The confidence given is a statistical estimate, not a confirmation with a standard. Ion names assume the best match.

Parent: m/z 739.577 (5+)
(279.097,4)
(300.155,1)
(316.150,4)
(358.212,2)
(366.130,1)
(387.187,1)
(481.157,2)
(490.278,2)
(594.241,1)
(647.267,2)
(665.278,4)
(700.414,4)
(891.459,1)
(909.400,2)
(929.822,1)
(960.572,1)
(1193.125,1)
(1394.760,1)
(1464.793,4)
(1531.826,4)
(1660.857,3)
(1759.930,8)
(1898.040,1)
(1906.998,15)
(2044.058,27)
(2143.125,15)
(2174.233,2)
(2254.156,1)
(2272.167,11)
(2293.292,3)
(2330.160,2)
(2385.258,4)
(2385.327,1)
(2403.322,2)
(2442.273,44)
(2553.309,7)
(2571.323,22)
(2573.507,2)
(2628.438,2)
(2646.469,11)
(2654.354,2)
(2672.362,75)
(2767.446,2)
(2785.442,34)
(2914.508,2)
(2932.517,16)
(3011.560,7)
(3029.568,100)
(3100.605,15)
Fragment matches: 490.278 (y4) | 700.414 (y6 +PI) | 960.572 (y8 +IF) | 1394.760 (y11 +YRD) | 1531.826 (y12 +H) | 1660.857 (y13 +E) | 1759.930 (y14 +V) | 1906.998 (y15 +F) | 2044.058 (y16 +H) | 2143.125 (y17 +V) | 2272.167 (y18 +E) | 2385.258 (y19 +L) | 1193.125 (y19++) | 2442.273 (y20 +G) | 2571.323 (y21 +E) | 2672.362 (y22 +T) | 891.459 (y22+++) | 2785.442 (y23 +I) | 2932.517 (y24 +F) | 3029.568 (y25 +P) | 3100.605 (y26 +A) | 279.097 (b2 +DY) | 366.130 (b3 +S) | 481.157 (b4 +D) | 594.241 (b5 +L) | 665.278 (b6 +A) | 909.400 (b8 +PF) | 2254.156 (y18-H2O) | 2553.309 (y21-H2O) | 2654.354 (y22-H2O) | 2767.446 (y23-H2O) | 2914.508 (y24-H2O) | 3011.560 (y25-H2O) | 647.267 (b6-H2O) | 300.155 (DLA internal) | 316.150 (SDL internal) | 358.212 (PFI internal) | 387.187 (SDLA internal)
Suggested sequence: DYSDLAPFITEGLEVHFVEHYRDIFPIAFPR (very strong, 99%)
Formula: C175H249N41O48
Theoretical neutral mass: 3692.8304 Da
Cleavages seen: 22 of 30
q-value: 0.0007
Stretches of unproven order: D1-Y2, Y21-D23, I24-F25, P26-I27, A28-R31

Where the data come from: The sample: organism: Rhyparobia maderae; material: brain and retrocerebral complex; health: healthy adult male; extract: 50% methanol, 1% formic acid. The proteins were cleaved with trypsin. Source instrument: Q Exactive Plus.